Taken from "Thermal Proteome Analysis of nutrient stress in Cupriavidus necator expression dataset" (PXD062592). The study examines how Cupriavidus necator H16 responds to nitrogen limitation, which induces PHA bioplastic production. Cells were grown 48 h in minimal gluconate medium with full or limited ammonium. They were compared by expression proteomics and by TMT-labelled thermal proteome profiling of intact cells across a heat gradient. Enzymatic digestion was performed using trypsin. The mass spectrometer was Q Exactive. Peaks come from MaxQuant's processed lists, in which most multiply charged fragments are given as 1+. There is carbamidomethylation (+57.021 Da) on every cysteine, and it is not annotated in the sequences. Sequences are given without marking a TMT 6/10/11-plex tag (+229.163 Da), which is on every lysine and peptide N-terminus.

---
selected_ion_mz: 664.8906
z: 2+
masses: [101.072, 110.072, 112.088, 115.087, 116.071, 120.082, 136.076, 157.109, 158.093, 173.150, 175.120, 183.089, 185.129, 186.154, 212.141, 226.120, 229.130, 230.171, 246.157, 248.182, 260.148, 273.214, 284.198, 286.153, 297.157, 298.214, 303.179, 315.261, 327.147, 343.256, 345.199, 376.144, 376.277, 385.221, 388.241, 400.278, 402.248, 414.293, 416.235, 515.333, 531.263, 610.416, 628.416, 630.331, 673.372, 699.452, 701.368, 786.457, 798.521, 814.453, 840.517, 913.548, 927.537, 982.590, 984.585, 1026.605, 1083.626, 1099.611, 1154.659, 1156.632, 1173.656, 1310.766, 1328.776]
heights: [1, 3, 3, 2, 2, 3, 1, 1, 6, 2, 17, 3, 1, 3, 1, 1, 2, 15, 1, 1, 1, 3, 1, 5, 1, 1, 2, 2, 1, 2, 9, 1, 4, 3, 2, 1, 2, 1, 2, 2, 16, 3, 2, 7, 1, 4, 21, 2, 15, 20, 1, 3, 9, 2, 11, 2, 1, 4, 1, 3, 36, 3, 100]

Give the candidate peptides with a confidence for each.
1. DADVALLVGAR | high

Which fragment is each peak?
immonium R-NH3 = 112.088, y1-H2O = 157.109, y1-NH3 = 158.093, y1 = 175.120, int. AL = 185.129, y2-NH3 = 229.130, cleaved tag = 230.171, y2 = 246.157, int. VAL = 284.198, y3-NH3 = 286.153, int. ALL = 298.214, y3 = 303.179, b1 = 345.199, y4-NH3 = 385.221, a2 = 388.241, y4 = 402.248, b2 = 416.235, y5 = 515.333, b3 = 531.263, y6 = 628.416, b4 = 630.331, a5 = 673.372, y7 = 699.452, b5 = 701.368, a6 = 786.457, y8 = 798.521, b6 = 814.453, y9 = 913.548, b7 = 927.537, y10 = 984.585, b8 = 1026.605, b9 = 1083.626, b10 = 1154.659, precursor = 1328.776

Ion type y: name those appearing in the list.
y1, y2, y3, y4, y5, y6, y7, y8, y9 and y10.

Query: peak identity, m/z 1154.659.
m/z 1154.659, ion b10, the first 10 residues (DADVALLVGA), charge 1+.